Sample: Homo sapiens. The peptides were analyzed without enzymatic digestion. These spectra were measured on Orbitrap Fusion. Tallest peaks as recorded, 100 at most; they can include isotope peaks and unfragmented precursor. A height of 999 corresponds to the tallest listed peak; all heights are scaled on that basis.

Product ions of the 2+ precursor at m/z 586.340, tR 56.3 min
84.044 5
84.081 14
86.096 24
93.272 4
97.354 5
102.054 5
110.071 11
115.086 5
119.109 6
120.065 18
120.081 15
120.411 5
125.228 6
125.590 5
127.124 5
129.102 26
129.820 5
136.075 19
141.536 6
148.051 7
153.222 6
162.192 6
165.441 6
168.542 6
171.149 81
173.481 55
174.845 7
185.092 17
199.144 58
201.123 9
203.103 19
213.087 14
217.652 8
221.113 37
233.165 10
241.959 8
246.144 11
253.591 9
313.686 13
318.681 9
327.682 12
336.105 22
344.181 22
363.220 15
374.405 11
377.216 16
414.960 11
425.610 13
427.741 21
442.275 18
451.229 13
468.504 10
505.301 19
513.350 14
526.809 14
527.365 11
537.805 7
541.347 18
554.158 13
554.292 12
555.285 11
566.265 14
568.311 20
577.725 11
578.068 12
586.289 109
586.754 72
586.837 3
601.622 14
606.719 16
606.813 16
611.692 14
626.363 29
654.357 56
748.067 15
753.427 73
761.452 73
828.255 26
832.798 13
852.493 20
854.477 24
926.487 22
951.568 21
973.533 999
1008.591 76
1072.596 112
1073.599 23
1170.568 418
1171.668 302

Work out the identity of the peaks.
973.533 is y9, 1171.668 is precursor, 1072.596 is y10, 171.149 is a2, 761.452 is y7, 753.427 is b7, 199.144 is b2, 654.357 is PDVRSV internal, 221.113 is y2, 1073.599 is y10 13C, 951.568 is b9, 852.493 is b8, 203.103 is y2-H2O, 120.065 is y1, 442.275 is VRSV internal, 185.092 is PD-CO internal, 377.216 is b7++, 213.087 is PD internal, 526.809 is b10++, 555.285 is PDVRS internal, 201.123 is VT internal, 102.054 is y1-H2O

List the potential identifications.
VVPDVRSVVTT
Reliability: 0.99